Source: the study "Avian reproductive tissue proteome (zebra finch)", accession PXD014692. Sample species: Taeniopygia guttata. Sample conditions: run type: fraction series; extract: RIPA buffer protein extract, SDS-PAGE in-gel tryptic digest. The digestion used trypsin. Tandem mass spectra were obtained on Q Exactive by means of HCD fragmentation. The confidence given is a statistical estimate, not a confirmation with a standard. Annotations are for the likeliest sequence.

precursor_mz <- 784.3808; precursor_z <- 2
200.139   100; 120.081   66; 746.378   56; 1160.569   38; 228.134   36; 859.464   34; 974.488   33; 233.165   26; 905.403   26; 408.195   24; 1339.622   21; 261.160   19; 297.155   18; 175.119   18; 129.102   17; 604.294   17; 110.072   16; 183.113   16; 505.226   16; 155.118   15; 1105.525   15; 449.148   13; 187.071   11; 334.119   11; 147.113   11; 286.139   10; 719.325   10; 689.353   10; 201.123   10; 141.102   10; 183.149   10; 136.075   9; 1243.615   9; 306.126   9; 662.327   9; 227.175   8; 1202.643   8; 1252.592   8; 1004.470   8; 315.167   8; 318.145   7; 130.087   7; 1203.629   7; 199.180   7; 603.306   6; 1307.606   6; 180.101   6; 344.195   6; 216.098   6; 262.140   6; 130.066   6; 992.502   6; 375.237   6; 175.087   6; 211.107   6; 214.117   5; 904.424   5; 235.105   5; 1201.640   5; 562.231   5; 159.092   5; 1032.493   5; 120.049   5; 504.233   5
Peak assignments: 175.119 is y1+, 375.237 is y3+, 689.353 is y6+, 746.378 is y7+, 859.464 is y8+, 974.488 is y9+, 1160.569 is y10+, 1307.606 is y11+, 261.160 is b2+, 408.195 is b3+, 1243.615 is y11-CH4SO+, 344.195 is b3-CH4SO+, 233.165 is a2+, 228.134 is int IGG, 286.139 is int DIG, 449.148 is int M(+15.99)WD, 562.231 is int LM(+15.99)WD, 120.081 is F immonium, 159.092 is W immonium
Peptide call: FLM(+15.99)WDIGGQESLR
Chance of being right: 99%
Mods: oxidation on M3 | Theoretical neutral mass: 1566.7501 Da | Intensity explained: 44%